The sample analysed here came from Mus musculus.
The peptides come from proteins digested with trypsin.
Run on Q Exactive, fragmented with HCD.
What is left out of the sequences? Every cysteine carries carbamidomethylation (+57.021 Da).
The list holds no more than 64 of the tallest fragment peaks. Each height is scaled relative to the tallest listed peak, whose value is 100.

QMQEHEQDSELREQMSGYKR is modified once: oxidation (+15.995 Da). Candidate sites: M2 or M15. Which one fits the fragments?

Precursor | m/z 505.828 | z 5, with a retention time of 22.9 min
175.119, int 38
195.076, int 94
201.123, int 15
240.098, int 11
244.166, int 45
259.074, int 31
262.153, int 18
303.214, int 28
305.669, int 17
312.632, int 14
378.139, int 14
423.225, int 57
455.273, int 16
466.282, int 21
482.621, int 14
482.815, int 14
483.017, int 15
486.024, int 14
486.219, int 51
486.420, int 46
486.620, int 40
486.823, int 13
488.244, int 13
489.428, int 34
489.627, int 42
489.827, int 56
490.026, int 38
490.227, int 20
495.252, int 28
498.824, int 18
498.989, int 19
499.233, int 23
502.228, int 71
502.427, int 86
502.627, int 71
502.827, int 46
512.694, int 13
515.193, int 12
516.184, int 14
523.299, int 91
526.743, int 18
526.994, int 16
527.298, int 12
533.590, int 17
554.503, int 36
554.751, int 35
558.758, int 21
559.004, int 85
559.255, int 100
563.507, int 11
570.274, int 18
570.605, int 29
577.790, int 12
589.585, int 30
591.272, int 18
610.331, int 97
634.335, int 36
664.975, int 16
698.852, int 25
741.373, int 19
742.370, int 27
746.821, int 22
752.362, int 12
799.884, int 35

Supporting ion data: y10+++ at 423.225, y10++ at 634.335 and y13++ at 799.884. Fit: M2, not M15. QM[Oxidation]QEHEQDSELREQMSGYKR, modified at M2.

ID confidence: 99%
Fragment ions: y1 at 175.119 | b2-NH3 at 259.074 | y4++ at 262.153 | y2 at 303.214 | y5++ at 305.669 | y10+++ at 423.225 | y3 at 466.282 | y12+++ at 495.252 | parent-H2O^5 at 502.228 | parent-NH3^5 at 502.427 | parent-NH3^5 M+1 at 502.627 | parent-NH3^5 M+2 at 502.827 | b8-H2O++ at 512.694 | b4-H2O at 515.193 | y4 at 523.299 | int. LREQ at 527.298 | y13+++ at 533.590 | y9++ at 577.790 | y5 at 610.331 | y10++ at 634.335 | y16+++ at 664.975 | y11++ at 698.852 | y6 at 741.373 | y12++ at 742.370 | y13++ at 799.884